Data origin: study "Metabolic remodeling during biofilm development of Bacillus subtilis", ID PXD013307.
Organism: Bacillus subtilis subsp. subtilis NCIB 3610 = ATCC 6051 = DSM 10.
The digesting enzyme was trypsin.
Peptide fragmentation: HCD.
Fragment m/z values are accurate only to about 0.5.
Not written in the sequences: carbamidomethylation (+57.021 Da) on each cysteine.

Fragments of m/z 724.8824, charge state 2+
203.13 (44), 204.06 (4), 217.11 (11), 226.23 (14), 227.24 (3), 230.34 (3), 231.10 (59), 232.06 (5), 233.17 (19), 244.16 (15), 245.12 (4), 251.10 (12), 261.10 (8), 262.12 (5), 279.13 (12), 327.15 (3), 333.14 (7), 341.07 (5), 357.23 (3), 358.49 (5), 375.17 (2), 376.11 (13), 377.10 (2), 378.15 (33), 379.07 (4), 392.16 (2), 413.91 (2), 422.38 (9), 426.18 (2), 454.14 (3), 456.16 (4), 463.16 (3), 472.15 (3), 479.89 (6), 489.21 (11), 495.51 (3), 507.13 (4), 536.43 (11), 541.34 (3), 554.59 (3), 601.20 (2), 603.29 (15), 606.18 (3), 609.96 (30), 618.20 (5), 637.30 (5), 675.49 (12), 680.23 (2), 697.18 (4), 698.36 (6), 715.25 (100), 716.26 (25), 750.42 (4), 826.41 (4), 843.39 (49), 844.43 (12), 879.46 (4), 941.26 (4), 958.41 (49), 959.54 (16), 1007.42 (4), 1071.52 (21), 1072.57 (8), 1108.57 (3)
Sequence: VMFIDKPENLSR
Conf.: 99%
Next best: nothing close
PTMs: none; Chemical formula: C64H105N17O19S; Monoisotopic mass: 1447.7493 Da; Precursor mass error: +0.6 ppm; Share of listed intensity explained: 73%; Backbone bonds with an ion: 10 of 11; Protein: Putative phosphatase YxeH (yxeH, P54947); Residues: 153-164; Neutral mass: 1447.750 Da; Order taken from the database: S11-R12
What each peak is: 715.25 (y6), 231.10 (b2), 843.39 (y7), 958.41 (y8), 203.13 (a2), 378.15 (b3), 609.96 (y10++), 716.26 (y6 iso1), 1071.52 (y9), 959.54 (y8 iso1), 244.16 (y2-H2O), 844.43 (y7 iso1), 675.49 (y11++), 489.21 (y4), 536.43 (y9++), 422.38 (y7++), 1072.57 (y9 iso1), 698.36 (y6-NH3), 262.12 (y2), 618.20 (y5), 379.07 (b3 iso1), 826.41 (y7-NH3), 463.16 (a4), 606.18 (b5), 472.15 (y4-NH3), 357.23 (y3-H2O), 601.20 (y5-NH3), 375.17 (y3)